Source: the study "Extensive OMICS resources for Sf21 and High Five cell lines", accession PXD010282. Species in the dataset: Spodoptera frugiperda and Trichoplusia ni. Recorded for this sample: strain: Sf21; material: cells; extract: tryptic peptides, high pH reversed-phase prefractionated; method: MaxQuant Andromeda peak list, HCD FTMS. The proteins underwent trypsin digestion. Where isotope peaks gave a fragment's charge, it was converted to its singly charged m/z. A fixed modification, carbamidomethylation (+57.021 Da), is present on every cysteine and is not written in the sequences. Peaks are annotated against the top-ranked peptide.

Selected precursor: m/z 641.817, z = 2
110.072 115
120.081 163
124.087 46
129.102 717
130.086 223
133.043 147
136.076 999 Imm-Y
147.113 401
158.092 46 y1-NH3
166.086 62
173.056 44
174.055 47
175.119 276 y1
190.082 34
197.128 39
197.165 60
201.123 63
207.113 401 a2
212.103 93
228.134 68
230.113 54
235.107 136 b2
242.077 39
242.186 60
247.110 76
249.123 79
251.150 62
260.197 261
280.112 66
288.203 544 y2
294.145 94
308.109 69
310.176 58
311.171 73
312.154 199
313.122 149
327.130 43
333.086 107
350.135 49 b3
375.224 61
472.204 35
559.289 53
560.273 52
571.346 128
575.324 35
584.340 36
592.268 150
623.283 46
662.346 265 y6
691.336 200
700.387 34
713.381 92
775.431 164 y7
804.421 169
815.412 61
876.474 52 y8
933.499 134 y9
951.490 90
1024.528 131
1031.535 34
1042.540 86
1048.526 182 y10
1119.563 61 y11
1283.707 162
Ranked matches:
- YAN(deam)GTISTADLR	very strong
Mods: deamidation on N3
Formula: C54H87N15O21
Explained intensity: 38%
Backbone bonds with an ion: 8 of 11
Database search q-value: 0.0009
Order taken from the database: S7-D10